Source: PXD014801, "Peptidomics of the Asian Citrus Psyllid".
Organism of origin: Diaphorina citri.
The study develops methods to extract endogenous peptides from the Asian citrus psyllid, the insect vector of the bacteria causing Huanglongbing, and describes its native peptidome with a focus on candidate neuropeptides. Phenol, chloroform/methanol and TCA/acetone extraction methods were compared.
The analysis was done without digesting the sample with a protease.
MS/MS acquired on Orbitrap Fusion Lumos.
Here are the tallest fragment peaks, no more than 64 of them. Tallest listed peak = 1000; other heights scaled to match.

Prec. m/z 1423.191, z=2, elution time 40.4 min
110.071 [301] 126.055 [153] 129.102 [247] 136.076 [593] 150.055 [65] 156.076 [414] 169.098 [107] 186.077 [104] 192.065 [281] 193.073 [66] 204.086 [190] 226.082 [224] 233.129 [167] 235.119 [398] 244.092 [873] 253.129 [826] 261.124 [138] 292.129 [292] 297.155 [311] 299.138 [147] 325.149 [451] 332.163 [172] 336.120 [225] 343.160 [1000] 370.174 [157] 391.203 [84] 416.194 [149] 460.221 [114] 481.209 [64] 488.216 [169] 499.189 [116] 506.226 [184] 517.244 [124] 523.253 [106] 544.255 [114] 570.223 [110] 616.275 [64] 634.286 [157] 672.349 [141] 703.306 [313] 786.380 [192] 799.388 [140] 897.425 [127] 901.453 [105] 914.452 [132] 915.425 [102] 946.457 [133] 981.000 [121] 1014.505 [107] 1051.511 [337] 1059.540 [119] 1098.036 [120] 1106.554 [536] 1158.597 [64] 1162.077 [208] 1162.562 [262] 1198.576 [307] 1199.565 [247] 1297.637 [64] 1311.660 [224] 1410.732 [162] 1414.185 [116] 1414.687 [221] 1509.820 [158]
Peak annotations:
ion	m/z
y1 +H	156.08
y2 +P	253.13
y3 +Y	416.19
y4 +Q	544.26
y5 +K	672.35
y6 +N	786.38
y7 +Q	914.45
y8 +H	1051.51
y9 +F	1198.58
y10 +I	1311.66
y11 +V	1410.73
y12 +V	1509.82
y19²⁺	1106.55
b2 +EN	244.09
b3 +V	343.16
b4 +Y	506.23
b5 +Q	634.29
y2-H2O	235.12
y7-NH3	897.43
y19-NH3²⁺	1098.04
y20-NH3²⁺	1162.08
b2-H2O	226.08
b3-H2O	325.15
b4-H2O	488.22
b5-H2O	616.28
precursor-H2O²⁺	1414.19
precursor-NH3²⁺	1414.69
int. YP-CO	233.13
int. YP	261.12
int. YQ	292.13
int. PNS	299.14
int. PNSA	370.17
int. PNSAF	517.24
imm. H	110.07
imm. Y	136.08
Matches:
1) ENVYQPNSAFADVVIFHQNKQYPH, confident
Modifications: none
Theoretical neutral mass: 2844.3620 Da
Intensity explained: 70%
Order not fixed by the main ion series: E1-N2, P6-D12